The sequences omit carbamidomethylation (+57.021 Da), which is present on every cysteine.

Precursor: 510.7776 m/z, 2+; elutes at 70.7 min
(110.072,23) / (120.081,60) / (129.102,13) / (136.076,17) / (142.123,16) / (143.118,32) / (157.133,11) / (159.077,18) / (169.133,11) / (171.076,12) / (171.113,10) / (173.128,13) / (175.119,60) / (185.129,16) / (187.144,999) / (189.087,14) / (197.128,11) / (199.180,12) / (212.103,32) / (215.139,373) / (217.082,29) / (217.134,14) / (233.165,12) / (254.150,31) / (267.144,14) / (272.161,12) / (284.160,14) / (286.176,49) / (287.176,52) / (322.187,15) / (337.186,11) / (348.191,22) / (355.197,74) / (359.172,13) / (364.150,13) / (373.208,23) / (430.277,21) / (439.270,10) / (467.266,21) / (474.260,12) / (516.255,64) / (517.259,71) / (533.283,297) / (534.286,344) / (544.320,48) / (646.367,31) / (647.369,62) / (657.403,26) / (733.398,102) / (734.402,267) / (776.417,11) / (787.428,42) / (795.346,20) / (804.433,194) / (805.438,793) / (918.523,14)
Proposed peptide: TDFLNGVVR (90%)
Molecular formula: C45H73N13O14; Calculated mass: 1019.5400 Da; Mass error: +0.6 ppm; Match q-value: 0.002; Measured neutral mass: 1019.541 Da; Stretches of unproven order: T1-D2, G6-V8
Ion assignments:
- immonium F, 120.081
- y1+, 175.119
- a2+, 189.087
- b2+, 217.082
- b3+, 364.150
- y4+, 430.277
- y5+, 544.320
- y6+, 657.403

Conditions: Source organism: Phaffia rhodozyma. The protease used was trypsin. Mass spectrometer Q Exactive HF-X, fragmentation HCD.